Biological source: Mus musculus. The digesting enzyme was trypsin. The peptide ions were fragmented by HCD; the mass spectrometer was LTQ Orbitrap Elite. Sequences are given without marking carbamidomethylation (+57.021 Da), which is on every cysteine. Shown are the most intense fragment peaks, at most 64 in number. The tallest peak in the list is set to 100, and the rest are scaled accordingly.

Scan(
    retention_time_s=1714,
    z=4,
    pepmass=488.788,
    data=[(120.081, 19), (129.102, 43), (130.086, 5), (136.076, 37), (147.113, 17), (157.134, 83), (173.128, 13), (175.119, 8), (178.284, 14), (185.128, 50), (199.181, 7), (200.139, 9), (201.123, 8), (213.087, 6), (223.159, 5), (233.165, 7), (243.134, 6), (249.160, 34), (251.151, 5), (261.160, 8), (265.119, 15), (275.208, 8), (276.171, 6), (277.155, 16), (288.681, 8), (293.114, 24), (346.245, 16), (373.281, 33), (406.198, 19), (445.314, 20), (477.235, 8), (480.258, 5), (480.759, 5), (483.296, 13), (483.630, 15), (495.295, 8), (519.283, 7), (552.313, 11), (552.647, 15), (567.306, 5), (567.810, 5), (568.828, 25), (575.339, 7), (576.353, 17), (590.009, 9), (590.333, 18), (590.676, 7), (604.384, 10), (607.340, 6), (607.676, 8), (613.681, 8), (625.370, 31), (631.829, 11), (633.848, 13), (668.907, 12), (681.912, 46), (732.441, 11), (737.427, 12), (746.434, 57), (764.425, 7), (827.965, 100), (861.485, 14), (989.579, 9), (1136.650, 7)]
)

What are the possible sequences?
* IAIYELLFKEGVMVAKK [very high, 99%]

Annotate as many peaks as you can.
{"147.113": "y1", "275.208": "y2", "346.245": "y3", "445.314": "y4", "223.159": "y4++", "576.353": "y5", "288.681": "y5++", "732.441": "y7", "861.485": "y8", "989.579": "y9", "495.295": "y9++", "1136.650": "y10", "568.828": "y10++", "625.370": "y11++", "681.912": "y12++", "746.434": "y13++", "827.965": "y14++", "552.313": "y14+++", "590.009": "y15+++", "613.681": "y16+++", "185.128": "b2", "129.102": "y1-H2O", "130.086": "y1-NH3", "737.427": "y13-H2O++", "157.134": "a2", "200.139": "int. AK", "233.165": "int. LF-CO", "243.134": "int. EL", "249.160": "int. IY-CO", "261.160": "int. LF", "265.119": "int. YE-CO", "276.171": "int. FK", "277.155": "int. IY", "293.114": "int. YE", "406.198": "int. IYE", "477.235": "int. AIYE", "519.283": "int. IYEL", "120.081": "imm. F", "136.076": "imm. Y", "552.647": "y14+++ 13C"}

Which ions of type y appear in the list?
y1, y2, y3, y4, y5, y7, y8, y9, y10, y11, y12, y13, y14, y15 and y16.